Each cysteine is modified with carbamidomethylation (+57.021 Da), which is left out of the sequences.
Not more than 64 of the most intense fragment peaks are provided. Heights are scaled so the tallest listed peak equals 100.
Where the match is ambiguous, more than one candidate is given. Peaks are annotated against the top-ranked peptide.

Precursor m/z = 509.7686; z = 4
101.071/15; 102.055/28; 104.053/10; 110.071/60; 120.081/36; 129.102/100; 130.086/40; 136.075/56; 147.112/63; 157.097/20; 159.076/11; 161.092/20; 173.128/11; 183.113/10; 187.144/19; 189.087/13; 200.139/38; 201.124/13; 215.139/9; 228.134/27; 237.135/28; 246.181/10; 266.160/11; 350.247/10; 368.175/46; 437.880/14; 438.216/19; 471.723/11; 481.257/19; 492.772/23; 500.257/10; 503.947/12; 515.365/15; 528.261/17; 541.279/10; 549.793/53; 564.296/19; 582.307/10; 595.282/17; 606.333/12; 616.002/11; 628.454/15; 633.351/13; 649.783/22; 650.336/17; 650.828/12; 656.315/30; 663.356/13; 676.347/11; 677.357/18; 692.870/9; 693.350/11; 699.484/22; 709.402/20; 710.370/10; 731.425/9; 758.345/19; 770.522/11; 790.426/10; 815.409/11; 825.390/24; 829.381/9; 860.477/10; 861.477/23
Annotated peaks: 147.11 -> y_1, 492.77 -> y_8²⁺, 549.79 -> y_9²⁺, 606.33 -> y_10²⁺, 663.36 -> y_11²⁺, 237.14 -> b_2, 368.18 -> b_3, 481.26 -> b_4, 582.31 -> b_5, 825.39 -> b_7, 129.10 -> y_1-H2O, 130.09 -> y_1-NH3, 266.16 -> y_2-H2O, 541.28 -> y_9-NH3²⁺, 564.30 -> b_5-H2O, 102.06 -> Imm-E, 104.05 -> Imm-M, 110.07 -> Imm-H
Suggested sequence: VHMITENINASWRSIHK, confident, 99%
Molecular formula: C89H142N28O25S; Matched intensity: 43%; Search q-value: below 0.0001; Source protein: Dystrophin (DMD, P11532); Residues: 2659-2675; Organism: Homo sapiens; Precursor neutral mass: 2035.045 Da; Residues whose order the peaks leave open: V1-H2, A10-H16
Another precursor seems to contribute: SRYSTYAALLRVK [z=3] - 246.18 -> y_2, 515.37 -> y_4, 595.28 -> b_5, 628.45 -> y_5, 699.48 -> y_6, 758.35 -> b_6, 770.52 -> y_7, 829.38 -> b_7

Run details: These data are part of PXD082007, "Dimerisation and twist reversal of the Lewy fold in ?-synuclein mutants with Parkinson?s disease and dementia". Material from Homo sapiens was analysed. Sample details: material: brain; extract: sarkosyl-insoluble fraction; clinical group: Parkinson's disease; method: label-free LC-MS/MS, Q Exactive Plus. The protease here was trypsin. The spectra were recorded with HCD fragmentation.